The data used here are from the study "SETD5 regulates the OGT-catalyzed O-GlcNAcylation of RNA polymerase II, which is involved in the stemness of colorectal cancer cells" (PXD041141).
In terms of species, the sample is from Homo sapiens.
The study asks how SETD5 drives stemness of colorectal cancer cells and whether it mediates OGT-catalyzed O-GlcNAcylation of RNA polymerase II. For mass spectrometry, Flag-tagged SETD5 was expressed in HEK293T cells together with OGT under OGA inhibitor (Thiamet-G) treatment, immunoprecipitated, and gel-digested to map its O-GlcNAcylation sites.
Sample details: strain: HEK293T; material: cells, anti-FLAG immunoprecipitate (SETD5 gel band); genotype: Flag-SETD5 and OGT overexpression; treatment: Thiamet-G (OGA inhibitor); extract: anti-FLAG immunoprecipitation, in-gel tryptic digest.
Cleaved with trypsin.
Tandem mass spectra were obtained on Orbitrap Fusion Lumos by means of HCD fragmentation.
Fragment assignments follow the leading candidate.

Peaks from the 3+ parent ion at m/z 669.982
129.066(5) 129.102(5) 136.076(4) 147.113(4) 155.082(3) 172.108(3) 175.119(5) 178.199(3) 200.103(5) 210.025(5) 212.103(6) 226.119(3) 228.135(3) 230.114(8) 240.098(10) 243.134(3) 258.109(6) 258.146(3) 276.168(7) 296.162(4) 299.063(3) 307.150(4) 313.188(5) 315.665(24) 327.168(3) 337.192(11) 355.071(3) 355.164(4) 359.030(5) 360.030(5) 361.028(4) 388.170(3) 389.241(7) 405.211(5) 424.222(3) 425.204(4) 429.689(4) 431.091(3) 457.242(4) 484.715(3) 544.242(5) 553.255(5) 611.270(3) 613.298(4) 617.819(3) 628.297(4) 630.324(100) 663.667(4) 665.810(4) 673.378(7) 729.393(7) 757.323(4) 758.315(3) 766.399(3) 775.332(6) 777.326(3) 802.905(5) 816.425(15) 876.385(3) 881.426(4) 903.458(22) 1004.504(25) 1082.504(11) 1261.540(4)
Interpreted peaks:
mz,ion
630.324,y5
1004.504,y9
315.665,y5^2
903.458,y8
816.425,y7
240.098,int. QE-H2O
230.114,int. TQ
276.168,y2
729.393,y6
212.103,int. TQ-H2O
775.332,b7
258.109,int. QE
175.119,y1
405.211,y3
313.188,b3
200.103,b2
296.162,b3-NH3
307.150,y5-NH3^2
425.204,b4-NH3
613.298,y5-NH3
757.323,b7-H2O
355.164,int. PQE
1261.540,b12-H2O
628.297,b6
424.222,b4-H2O
226.119,int. PQ
172.108,a2
611.270,b6-NH3
243.134,int. LE
876.385,b8
Ranked matches:
  QALEEGM(+15.99)TQTSSVPQETR, 0.99
PTMs: oxidation on M7
Elemental formula: C80H134N24O34S
Share of listed intensity explained: 68%
Bond coverage: 13 of 17
Protein match: Histone-lysine N-methyltransferase SETD5 (SETD5, Q9C0A6)
Location: 787-804
Neutral mass: 2006.924 Da
Order not shown by the fragments: Q1-A2, E4-G6, P14-Q15